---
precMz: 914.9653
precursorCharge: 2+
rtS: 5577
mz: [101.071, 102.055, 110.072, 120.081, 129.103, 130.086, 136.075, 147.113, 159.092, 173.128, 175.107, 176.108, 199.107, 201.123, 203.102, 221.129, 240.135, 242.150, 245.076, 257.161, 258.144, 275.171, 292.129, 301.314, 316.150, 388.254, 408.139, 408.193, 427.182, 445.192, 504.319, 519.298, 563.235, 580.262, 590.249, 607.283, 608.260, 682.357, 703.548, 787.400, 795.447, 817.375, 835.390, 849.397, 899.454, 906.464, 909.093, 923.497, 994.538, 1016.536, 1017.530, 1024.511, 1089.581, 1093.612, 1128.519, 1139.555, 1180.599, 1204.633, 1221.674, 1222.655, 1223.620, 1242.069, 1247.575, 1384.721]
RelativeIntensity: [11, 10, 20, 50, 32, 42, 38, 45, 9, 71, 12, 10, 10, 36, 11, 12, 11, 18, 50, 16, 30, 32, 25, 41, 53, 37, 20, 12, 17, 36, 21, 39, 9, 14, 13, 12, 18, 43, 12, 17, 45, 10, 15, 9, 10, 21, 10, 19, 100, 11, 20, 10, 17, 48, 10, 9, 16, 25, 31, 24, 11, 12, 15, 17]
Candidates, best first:
1) SLDEYQVAQLYMIQK 99%
Mods: none
Molecular formula: C82H129N19O26S
Calculated monoisotopic mass: 1827.9077 Da
Matched intensity: 71%
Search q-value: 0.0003
Source protein: Membrane-associated phosphatidylinositol transfer protein 1 (Pitpnm1, O35954)
Measured neutral mass: 1827.916 Da
Cleavage: one end was not made by the enzyme
Annotation: {"imm. Q": 101.071, "imm. E": 102.055, "y1-H2O": 129.103, "y1-NH3": 130.086, "imm. Y": 136.075, "y1": 147.113, "a2": 173.128, "b2": 201.123, "internal-QL": 242.150, "internal-DE": 245.076, "y2-H2O": 257.161, "y2-NH3": 258.144, "y2": 275.171, "internal-YQ": 292.129, "b3": 316.150, "y3": 388.254, "internal-DEY": 408.139, "internal-LYM": 408.193, "b4-H2O": 427.182, "b4": 445.192, "y4": 519.298, "a5": 580.262, "b5-H2O": 590.249, "b5": 608.260, "y5": 682.357, "y6": 795.447, "b7-H2O": 817.375, "b7": 835.390, "prec-NH3++": 906.464, "y7": 923.497, "y8": 994.538, "y9": 1093.612, "y10-NH3": 1204.633, "y10": 1221.674, "y11": 1384.721}

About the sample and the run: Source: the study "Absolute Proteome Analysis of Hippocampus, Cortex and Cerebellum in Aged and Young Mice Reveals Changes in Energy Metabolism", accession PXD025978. Taxon: Mus musculus. Recorded for this sample: strain: C57BL/10J; extract: SDS lysate, MED FASP LysC and trypsin digest. Digestion: trypsin. Instrument = Q Exactive HF; fragmentation = HCD.